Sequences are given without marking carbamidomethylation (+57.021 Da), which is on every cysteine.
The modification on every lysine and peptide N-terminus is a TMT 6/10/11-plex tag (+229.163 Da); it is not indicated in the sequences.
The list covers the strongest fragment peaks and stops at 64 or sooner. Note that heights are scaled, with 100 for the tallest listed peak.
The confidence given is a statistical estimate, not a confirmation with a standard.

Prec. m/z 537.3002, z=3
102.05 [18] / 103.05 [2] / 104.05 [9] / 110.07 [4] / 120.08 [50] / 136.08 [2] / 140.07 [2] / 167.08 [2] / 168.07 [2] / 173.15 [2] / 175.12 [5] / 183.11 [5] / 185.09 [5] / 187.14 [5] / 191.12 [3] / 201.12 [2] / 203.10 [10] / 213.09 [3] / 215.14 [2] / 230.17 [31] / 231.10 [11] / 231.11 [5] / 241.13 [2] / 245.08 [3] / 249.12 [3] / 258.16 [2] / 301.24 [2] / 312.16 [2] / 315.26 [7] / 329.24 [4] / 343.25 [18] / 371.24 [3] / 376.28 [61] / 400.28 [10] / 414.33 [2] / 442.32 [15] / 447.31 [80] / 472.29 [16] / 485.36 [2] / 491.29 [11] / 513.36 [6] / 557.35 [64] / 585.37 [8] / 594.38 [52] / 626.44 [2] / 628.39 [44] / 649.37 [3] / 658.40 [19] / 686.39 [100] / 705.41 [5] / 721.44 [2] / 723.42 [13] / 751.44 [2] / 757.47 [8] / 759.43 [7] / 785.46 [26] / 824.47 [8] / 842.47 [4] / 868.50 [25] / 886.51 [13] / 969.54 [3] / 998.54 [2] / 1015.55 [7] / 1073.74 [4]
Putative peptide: VALDMTTLTIM(+15.99)R
Match probability: 90%
Modifications: oxidation on M11 | Formula: C66[13C]4H125N16[15N]O21S2 | Calculated monoisotopic mass: 1608.8782 Da | Error: +0.4 ppm | Intensity explained: 19% | Bonds covered: 7 of 11 | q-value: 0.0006 | From protein: 26S proteasome regulatory subunit 10B (PSMC6, P62333) | Protein positions: 98-109 | Species: Homo sapiens | Precursor neutral mass: 1608.879 Da | Residues whose order the peaks leave open: L8-M11
Assignments: 104.05 = imm. M; 175.12 = y1; 230.17 = whole tag; 258.16 = y2-CH4SO; 301.24 = a1; 329.24 = b1; 371.24 = y3-CH4SO; 400.28 = b2; 472.29 = y4-CH4SO; 485.36 = a3; 513.36 = b3; 585.37 = y5-CH4SO; 628.39 = b4; 649.37 = y5; 759.43 = b5; 842.47 = b6-H2O

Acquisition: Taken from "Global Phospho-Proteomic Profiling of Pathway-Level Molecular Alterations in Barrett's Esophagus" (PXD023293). Origin (species): Homo sapiens. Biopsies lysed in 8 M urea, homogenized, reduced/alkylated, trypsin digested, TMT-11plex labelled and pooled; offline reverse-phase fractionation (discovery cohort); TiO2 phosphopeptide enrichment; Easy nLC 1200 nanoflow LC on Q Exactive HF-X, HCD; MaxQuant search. Sample details: material: esophageal biopsy; multiplexed: Barrett's esophagus, paired adjacent normal and non-Barrett's control biopsies. The digesting enzyme was trypsin. The peptides were measured on Q Exactive HF-X. These are deconvoluted peaks, so an ion of higher charge, the precursor included, can appear at its 1+ m/z.